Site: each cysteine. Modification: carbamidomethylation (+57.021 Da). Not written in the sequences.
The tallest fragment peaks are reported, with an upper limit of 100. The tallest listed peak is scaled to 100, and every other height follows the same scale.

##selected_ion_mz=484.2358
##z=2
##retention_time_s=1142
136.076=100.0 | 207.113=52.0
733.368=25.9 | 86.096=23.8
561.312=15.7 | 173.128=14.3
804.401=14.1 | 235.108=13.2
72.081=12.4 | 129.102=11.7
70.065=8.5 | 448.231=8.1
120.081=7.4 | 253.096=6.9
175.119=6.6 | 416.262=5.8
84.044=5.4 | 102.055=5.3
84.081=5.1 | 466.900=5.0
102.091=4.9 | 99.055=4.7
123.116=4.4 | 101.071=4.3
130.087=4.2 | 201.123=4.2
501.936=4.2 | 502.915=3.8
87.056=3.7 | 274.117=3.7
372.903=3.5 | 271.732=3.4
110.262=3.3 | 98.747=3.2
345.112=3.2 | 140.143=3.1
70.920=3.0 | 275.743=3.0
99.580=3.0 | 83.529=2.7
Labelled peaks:
- y1 +R, 175.119
- y3 +SW, 448.231
- y4 +I, 561.312
- y6 +GD, 733.368
- y7 +A, 804.401
- b2 +YA, 235.108
- b3-18, 274.117
- a2, 207.113
- internal IS-28, 173.128
- internal IS, 201.123
- L/I immonium, 86.096
- Y immonium, 136.076
Assignment: YAGDISWR (confidence 99%)
Elemental formula: C44H62N12O13 | Calculated mass: 966.4559 Da | Mass error: +1.2 ppm | Intensity explained: 67% | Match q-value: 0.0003 | Neutral mass: 966.457 Da

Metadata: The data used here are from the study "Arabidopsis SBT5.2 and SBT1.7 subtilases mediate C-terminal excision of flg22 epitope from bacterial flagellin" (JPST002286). Sample conditions: organism: Arabidopsis thaliana; strain: Columbia; material: native 2D gel piece of submerged culture medium; genotype: wild type; medium: B5 liquid medium with 1% sucrose; extract: in-gel Lys-C/trypsin digest. Proteins were subjected to digestion with trypsin. Mass spectrometer Q Exactive, fragmentation HCD.